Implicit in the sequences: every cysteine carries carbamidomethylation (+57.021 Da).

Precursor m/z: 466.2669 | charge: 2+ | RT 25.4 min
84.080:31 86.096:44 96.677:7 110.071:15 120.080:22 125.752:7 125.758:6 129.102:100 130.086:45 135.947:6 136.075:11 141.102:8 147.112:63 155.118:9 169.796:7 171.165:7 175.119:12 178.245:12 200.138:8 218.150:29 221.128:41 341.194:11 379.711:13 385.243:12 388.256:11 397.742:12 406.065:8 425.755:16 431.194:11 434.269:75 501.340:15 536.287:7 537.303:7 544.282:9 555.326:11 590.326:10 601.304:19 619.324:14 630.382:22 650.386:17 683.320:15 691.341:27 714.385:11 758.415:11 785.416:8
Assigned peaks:
- y1 +K, 147.112
- y2 +A, 218.150
- y4 +GL, 388.256
- y5 +L, 501.340
- y6 +E, 630.382
- b3 +(+42.01)-MKE, 431.194
- b4 +L, 544.282
- b5 +G, 601.304
- b6 +L, 714.385
- b7 +A, 785.416
- y1-H2O, 129.102
- y1-NH3, 130.086
- y2-H2O, 200.138
- imm K-NH3, 84.080
- imm L/I, 86.096
ID: (+42.01)-MKELGLAK (high, 90%)
Modifications: acetylation on the N-terminus; Molecular formula: C41H74N10O12S; Error: -1.7 ppm; Backbone bonds with an ion: 6 of 7; Order not fixed by the main ion series: M1-K2

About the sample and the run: Source species: Prevotella intermedia ATCC 25611 = DSM 20706. Recorded for this sample: strain: ATCC 25611; medium: brain-heart infusion and tryptic soy broth with hemin, vitamin K and cysteine; time: 24 h growth. The digest was prepared with trypsin. The data come from Orbitrap Fusion Lumos.